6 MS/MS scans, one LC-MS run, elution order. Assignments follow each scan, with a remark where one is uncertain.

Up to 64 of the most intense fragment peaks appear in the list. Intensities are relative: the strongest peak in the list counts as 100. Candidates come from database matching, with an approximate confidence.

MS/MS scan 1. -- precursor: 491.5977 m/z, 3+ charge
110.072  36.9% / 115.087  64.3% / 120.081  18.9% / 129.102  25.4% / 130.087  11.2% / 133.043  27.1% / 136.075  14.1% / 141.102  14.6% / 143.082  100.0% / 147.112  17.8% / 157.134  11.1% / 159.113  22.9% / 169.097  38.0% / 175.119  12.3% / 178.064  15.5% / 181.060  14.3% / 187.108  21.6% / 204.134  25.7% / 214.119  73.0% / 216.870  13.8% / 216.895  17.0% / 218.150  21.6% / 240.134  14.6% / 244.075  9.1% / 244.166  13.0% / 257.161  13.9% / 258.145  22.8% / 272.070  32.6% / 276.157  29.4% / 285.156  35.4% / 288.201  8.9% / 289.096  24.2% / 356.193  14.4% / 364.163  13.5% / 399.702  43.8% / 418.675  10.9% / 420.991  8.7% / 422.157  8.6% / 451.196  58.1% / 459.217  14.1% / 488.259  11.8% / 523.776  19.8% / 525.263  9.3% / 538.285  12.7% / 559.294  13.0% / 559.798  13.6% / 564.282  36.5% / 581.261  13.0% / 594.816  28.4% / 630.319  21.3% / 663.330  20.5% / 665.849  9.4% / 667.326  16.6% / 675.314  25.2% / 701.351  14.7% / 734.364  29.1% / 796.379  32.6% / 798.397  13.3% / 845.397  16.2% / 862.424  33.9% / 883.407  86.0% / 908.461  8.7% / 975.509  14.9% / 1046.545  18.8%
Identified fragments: y1 +K at 147.112; y2 +E at 276.157; y5 +K[+57.0215]SD at 663.330; y6 +A at 734.364; y7 +Q at 862.424; y8 +L at 975.509; y8++ at 488.259; y9 +A at 1046.545; y9++ at 523.776; y10++ +A at 559.294; y11++ +A at 594.816; y13++ +AA at 665.849; b2 +AA at 143.082; b3 +A at 214.119; b4 +A at 285.156; b5 +A at 356.193; y1-H2O at 129.102; y1-NH3 at 130.087; y2-H2O at 258.145; y7-NH3 at 845.397; a2 at 115.087; a4 at 257.161; internal AK[+57.0215]SD at 459.217; y10++ M+1 at 559.798
Top candidate: AAAAAAALQAK[+57.0215]SDEK (prob. 40%); or AAAAAAALQAKSD[+57.0215]EK (prob. 30%); or anything else (prob. 30%)
Precursor neutral mass: 1471.771 Da

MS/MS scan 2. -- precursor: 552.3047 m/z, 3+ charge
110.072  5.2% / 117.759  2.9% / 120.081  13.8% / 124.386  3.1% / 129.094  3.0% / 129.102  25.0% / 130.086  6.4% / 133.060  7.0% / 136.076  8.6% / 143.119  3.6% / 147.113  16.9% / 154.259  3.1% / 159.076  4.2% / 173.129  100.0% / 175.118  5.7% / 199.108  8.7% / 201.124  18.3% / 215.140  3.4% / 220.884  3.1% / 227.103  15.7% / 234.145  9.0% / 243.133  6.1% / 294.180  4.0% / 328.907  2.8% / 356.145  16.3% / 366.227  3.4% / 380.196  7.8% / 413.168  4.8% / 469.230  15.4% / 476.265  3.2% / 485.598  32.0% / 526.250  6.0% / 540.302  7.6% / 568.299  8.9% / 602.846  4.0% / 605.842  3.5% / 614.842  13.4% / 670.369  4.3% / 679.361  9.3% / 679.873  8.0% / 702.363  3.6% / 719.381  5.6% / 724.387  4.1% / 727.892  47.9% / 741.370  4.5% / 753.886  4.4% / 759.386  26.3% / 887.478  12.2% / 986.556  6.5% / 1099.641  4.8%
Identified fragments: y1 +K at 147.113; y2 +S at 234.145; y4 +EL at 476.265; y6 +PE[+57.0215] at 759.386; y6++ at 380.196; y7 +K at 887.478; y8 +V at 986.556; y9 +L at 1099.641; y10++ +E at 614.842; y11++ +E at 679.361; y12++ +P at 727.892; y12+++ at 485.598; b2 +TV at 201.124; y1-H2O at 129.102; y1-NH3 at 130.086; y6-H2O at 741.370; y10-H2O++ at 605.842; y11-H2O++ at 670.369; y12-NH3++ at 719.381; b12-H2O++ at 702.363; a2 at 173.129; internal PE-CO at 199.108; internal EL-CO at 215.140; internal PE at 227.103; internal EL at 243.133; internal PEE at 356.145; internal PE[+57.0215]E at 413.168; internal PEEL at 469.230; internal PE[+57.0215]EL at 526.250; internal PEELV at 568.299
Top candidate: TVPEELVKPE[+57.0215]ELSK (prob. 55%); or TVPEELVKPEE[+57.0215]LSK (prob. 15%); or anything else (prob. 30%)
Precursor neutral mass: 1653.892 Da

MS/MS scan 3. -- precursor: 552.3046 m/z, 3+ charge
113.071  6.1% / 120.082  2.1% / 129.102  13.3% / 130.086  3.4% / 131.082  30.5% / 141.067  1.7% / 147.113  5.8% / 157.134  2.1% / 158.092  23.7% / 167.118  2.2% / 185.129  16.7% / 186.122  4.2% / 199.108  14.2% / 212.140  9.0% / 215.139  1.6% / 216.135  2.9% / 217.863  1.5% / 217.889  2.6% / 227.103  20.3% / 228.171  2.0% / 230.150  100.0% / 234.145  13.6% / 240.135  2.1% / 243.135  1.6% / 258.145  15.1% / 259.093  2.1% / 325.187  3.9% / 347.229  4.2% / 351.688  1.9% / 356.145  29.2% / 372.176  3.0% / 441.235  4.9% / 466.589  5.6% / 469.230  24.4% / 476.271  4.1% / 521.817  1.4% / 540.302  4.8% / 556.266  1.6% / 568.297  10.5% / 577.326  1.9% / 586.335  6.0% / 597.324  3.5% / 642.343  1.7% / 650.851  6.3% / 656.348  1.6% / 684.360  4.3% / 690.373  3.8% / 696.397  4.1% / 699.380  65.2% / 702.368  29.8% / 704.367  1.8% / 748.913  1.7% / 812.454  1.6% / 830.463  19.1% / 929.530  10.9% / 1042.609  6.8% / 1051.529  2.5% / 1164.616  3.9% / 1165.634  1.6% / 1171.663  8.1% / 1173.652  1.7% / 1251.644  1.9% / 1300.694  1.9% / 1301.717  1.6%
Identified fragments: y1 +K at 147.113; y2 +S at 234.145; y3 +L at 347.229; y4 +E at 476.271; y6 +PE at 702.368; y6++ at 351.688; y7 +K at 830.463; y8 +V at 929.530; y9 +L at 1042.609; y9++ at 521.817; y10 +E at 1171.663; y10++ at 586.335; y11 +E at 1300.694; y11++ at 650.851; y12++ +P at 699.380; y12+++ at 466.589; y13++ +V at 748.913; b2 +[+57.0215]-TV at 258.145; y1-H2O at 129.102; y1-NH3 at 130.086; y2-H2O at 216.135; y6-H2O at 684.360; y7-H2O at 812.454; y10-H2O++ at 577.326; y11-NH3++ at 642.343; y12-H2O++ at 690.373; b2-H2O at 240.135; a1 at 131.082; a2 at 230.150; internal PE-CO at 199.108; internal EL-CO at 215.139; internal PE at 227.103; internal VK at 228.171; internal EL at 243.135; internal EE at 259.093; internal PEE at 356.145; internal EEL at 372.176; internal PEEL at 469.230; internal PEELS at 556.266; internal PEELV at 568.297; internal PEELVK at 696.397
Top candidate: [+57.0215]-TVPEELVKPEELSK (prob. 70%); or anything else (prob. 30%)
Precursor neutral mass: 1653.892 Da

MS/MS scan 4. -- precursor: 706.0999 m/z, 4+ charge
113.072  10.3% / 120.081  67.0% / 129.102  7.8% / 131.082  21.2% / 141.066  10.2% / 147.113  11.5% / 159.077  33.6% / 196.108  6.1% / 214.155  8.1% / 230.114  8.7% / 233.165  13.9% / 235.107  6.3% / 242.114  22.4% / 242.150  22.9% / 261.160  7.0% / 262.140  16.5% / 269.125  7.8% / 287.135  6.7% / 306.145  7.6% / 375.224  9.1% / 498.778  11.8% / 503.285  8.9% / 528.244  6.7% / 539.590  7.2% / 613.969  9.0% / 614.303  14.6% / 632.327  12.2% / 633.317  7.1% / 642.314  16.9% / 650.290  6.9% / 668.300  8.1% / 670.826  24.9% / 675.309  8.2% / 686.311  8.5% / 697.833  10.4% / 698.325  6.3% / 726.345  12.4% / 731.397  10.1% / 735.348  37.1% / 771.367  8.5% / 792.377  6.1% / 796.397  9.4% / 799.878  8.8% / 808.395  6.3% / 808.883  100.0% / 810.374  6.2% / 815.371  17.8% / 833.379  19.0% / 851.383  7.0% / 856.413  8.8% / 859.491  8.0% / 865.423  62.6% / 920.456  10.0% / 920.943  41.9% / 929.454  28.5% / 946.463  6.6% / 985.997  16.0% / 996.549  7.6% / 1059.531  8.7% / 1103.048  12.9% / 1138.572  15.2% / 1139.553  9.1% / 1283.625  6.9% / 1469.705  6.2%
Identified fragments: y1 +K at 147.113; y2 +D at 262.140; y3 +L at 375.224; y4 +Q at 503.285; y5 +E at 632.327; y6 +V at 731.397; y7 +K at 859.491; y8 +H at 996.549; y8++ at 498.778; y10 +DD[+57.0215] at 1283.625; y10++ at 642.314; y11++ +G at 670.826; y12++ +E at 735.348; y13++ +F at 808.883; y13+++ at 539.590; y14++ +L at 865.423; y15++ +Q at 929.454; y16++ +L at 985.997; y17++ +F at 1059.531; y18++ +S at 1103.048; y19++ +A at 1138.572; b2 +GT at 159.077; b9 at 851.383; y1-H2O at 129.102; y10-H2O++ at 633.317; y12-H2O++ at 726.345; y13-H2O++ at 799.878; y14-H2O++ at 856.413; y15-H2O++ at 920.456; y15-NH3++ at 920.943; b2-H2O at 141.066; b3-H2O at 242.114; b6-H2O at 528.244; b8-H2O at 686.311; b9-H2O at 833.379; b10-H2O at 946.463; a2 at 131.082; internal LQ-CO at 214.155; internal TQ at 230.114; internal FL-CO at 233.165; internal SF at 235.107; internal LQ at 242.150; internal FL at 261.160; internal GTQ-H2O at 269.125; internal GTQ at 287.135; internal ASF at 306.145; immonium F at 120.081
Top candidate: GTTGTQASFLQLFEGDD[+57.0215]HKVEQLDK (prob. 35%); or GTTGTQASFLQLFEGD[+57.0215]DHKVEQLDK (prob. 35%); or GTTGTQASFLQLFE[+57.0215]GDDHKVEQLDK (prob. 5%); or anything else (prob. 25%)
Precursor neutral mass: 2820.370 Da

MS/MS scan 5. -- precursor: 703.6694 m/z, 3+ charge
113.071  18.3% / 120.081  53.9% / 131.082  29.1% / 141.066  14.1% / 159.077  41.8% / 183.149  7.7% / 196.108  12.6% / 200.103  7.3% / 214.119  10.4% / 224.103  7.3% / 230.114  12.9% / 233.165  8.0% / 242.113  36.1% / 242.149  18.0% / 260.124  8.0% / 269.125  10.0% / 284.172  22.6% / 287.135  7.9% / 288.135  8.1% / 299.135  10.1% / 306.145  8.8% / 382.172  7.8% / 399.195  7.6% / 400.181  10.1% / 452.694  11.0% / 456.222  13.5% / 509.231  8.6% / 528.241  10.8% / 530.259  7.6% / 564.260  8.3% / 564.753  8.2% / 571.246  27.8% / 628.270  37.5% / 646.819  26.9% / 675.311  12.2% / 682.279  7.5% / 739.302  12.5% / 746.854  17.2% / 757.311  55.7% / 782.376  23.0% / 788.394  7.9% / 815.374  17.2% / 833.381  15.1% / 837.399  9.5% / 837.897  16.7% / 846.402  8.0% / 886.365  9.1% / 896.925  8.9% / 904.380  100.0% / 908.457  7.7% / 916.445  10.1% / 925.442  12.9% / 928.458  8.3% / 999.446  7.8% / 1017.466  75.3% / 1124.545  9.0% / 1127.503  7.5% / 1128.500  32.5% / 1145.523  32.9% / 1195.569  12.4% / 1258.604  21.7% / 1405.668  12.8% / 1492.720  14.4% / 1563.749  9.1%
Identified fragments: y2 +HK at 284.172; y3 +D at 399.195; y3++ at 200.103; y4 +D[+57.0215] at 571.246; y5 +G at 628.270; y6 +E at 757.311; y7 +F at 904.380; y7++ at 452.694; y8 +L at 1017.466; y8++ at 509.231; y9 +Q at 1145.523; y10 +L at 1258.604; y11 +F at 1405.668; y12 +S at 1492.720; y12++ at 746.854; y13 +A at 1563.749; y13++ at 782.376; y14++ +Q at 846.402; y15++ +T at 896.925; y16++ +G at 925.442; b2 +GT at 159.077; b3 +T at 260.124; y3-NH3 at 382.172; y6-H2O at 739.302; y7-H2O at 886.365; y8-H2O at 999.446; y9-H2O at 1127.503; y9-NH3 at 1128.500; y9-H2O++ at 564.260; y9-NH3++ at 564.753; y14-H2O++ at 837.399; y14-NH3++ at 837.897; y16-H2O++ at 916.445; b2-H2O at 141.066; b3-H2O at 242.113; b4-H2O at 299.135; b5-H2O at 400.181; b6-H2O at 528.241; b9-H2O at 833.381; a2 at 131.082; internal TQ at 230.114; internal LQ at 242.149; internal GTQ-H2O at 269.125; internal GTQ at 287.135; internal ASF-H2O at 288.135; internal ASF at 306.145; immonium F at 120.081
Top candidate: GTTGTQASFLQLFEGD[+57.0215]DHK (prob. 55%); or GTTGTQASFLQLFEGDD[+57.0215]HK (prob. 25%); or GTTGTQASFLQLFE[+57.0215]GDDHK (prob. 5%)
Protein match: Adenylosuccinate lyase (ADSL, P30566); Precursor neutral mass: 2107.986 Da

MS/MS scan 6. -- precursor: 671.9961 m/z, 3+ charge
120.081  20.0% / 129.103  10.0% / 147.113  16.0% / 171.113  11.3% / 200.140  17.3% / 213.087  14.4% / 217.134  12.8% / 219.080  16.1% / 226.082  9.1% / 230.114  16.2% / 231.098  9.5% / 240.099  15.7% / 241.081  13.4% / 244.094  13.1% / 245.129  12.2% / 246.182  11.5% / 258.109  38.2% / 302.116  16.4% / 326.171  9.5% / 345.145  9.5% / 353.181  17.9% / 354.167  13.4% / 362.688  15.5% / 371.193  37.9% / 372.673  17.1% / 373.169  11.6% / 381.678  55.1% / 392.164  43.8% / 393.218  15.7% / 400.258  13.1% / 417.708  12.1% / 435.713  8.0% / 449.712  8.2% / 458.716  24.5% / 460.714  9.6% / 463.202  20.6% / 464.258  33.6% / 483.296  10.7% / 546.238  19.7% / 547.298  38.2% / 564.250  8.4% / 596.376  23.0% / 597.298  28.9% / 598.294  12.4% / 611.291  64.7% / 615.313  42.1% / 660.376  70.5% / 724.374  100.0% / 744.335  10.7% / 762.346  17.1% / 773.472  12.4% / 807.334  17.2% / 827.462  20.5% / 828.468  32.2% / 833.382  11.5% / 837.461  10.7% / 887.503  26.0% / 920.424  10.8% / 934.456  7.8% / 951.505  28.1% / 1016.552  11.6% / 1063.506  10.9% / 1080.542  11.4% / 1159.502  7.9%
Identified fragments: y1 +K at 147.113; y2 +V at 246.182; y5 +MAM[+31.9898] at 611.291; y6 +I at 724.374; y6++ at 362.688; y7 +I at 837.461; y8 +N at 951.505; y9 +E at 1080.542; b2 +QE at 258.109; b3 +L at 371.193; b5 +PF at 615.313; b6 +M[+15.9949] at 762.346; b7 +A at 833.382; y1-H2O at 129.103; y9-NH3 at 1063.506; b2-H2O at 240.099; b2-NH3 at 241.081; b3-H2O at 353.181; b3-NH3 at 354.167; b5-H2O at 597.298; b5-NH3 at 598.294; b6-H2O at 744.335; b10-H2O at 1159.502; a2 at 230.114; internal TE-H2O at 213.087; internal PF-CO at 217.134; internal M[+15.9949]A at 219.080; internal EN-H2O at 226.082; internal TE at 231.098; internal EN at 244.094; internal PF at 245.129; internal PFM[+15.9949] at 392.164; internal PFM[+15.9949]A at 463.202; internal PFM[+15.9949]AT at 564.250; immonium F at 120.081
Top candidate: QELPFM[+15.9949]ATENIIMAM[+31.9898]VK (prob. 45%); or QELPFM[+15.9949]ATENIIM[+31.9898]AMVK (prob. 45%)
Protein match: Adenylosuccinate lyase (ADSL, P30566); Precursor neutral mass: 2012.966 Da

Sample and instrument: The sample was prepared from Homo sapiens. Protein cleavage by trypsin. Instrument: Q Exactive (fragmentation by HCD).